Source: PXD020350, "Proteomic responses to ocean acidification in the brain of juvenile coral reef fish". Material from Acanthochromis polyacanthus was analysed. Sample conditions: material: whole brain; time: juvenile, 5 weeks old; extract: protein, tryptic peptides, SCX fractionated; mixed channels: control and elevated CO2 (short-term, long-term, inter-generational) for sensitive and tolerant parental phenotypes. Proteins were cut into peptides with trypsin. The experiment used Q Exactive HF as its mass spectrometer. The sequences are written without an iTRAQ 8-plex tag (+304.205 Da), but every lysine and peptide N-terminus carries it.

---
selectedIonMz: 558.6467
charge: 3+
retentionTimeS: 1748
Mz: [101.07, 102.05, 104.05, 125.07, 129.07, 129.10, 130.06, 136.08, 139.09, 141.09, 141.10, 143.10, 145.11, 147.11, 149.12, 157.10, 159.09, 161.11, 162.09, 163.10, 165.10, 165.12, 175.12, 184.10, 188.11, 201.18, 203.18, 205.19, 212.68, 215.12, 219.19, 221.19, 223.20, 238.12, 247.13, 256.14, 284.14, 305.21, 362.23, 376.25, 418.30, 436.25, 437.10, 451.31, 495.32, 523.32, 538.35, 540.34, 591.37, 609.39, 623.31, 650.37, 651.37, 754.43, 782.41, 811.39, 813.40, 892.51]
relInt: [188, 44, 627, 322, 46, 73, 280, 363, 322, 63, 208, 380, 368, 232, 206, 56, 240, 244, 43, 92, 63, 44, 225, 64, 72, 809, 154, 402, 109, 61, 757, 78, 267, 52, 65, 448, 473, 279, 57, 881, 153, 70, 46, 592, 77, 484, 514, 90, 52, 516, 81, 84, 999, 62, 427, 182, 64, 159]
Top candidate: AFQMPWASK
Assignment confidence: confident
Theoretical neutral mass: 1672.9221 Da
Error: -2.3 ppm
Explained intensity: 42%
Protein: aldose reductase (A0A3Q1EZ34)
Protein's organism: Acanthochromis polyacanthus
Order not fixed by the main ion series: P5-W6
Ion assignments: 101.07: immonium Q | 104.05: immonium M | 159.09: immonium W | 305.21: whole tag | 376.25: b1 | 451.31: y1 | 495.32: a2 | 523.32: b2 | 538.35: y2 | 591.37: y3-H2O | 609.39: y3 | 651.37: b3 | 782.41: b4 | 892.51: y5